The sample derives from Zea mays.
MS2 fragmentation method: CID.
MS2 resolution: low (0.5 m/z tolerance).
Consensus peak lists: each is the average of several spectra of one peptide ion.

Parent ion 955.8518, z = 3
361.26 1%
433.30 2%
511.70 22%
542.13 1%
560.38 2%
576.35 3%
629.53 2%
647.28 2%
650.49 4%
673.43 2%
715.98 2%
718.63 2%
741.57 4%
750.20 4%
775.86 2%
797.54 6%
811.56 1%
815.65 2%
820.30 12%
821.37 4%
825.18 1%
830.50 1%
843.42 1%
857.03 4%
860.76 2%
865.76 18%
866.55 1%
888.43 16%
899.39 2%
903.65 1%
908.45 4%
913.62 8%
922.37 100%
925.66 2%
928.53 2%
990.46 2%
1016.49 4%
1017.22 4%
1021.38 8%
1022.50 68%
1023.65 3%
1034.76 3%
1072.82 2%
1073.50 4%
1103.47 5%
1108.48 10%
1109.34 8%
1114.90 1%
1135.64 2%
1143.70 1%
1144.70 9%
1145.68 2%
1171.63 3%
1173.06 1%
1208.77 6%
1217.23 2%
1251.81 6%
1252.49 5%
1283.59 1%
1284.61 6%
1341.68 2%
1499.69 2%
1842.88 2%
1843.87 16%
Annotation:
m/z 922.37: b16++
m/z 1022.50: y8+
m/z 511.70: y8++
m/z 865.76: b15++
m/z 1843.87: b16+
m/z 888.43: b6+
m/z 1108.48: b20++
m/z 913.62: b16-H2O++
m/z 797.54: y5+
m/z 1284.61: b10+
m/z 650.49: y4+
m/z 908.45: y7-NH3+
m/z 857.03: b15-H2O++
m/z 576.35: y3-NH3+
m/z 1171.63: b9+
m/z 1023.65: y8+ 13C
m/z 1135.64: y9+
Assignment: (+229.16)-VLDALFPSVLGGTC(+57.02)AIPGAFGC(+57.02)GK(+229.16)
Posterior probability: 99%
Mods: a TMT 6/10/11-plex tag on the N-terminus, carbamidomethylation on C14, carbamidomethylation on C22 and a TMT 6/10/11-plex tag on K24
Formula: C124[13C]8H211N29[15N]2O35S2
Calculated monoisotopic mass: 2864.5334 Da
Share of listed intensity explained: 68%
Species: Zea mays
Order not shown by the fragments: V1-F6, P7-V9, G11-A15, P17-A19, G21-K24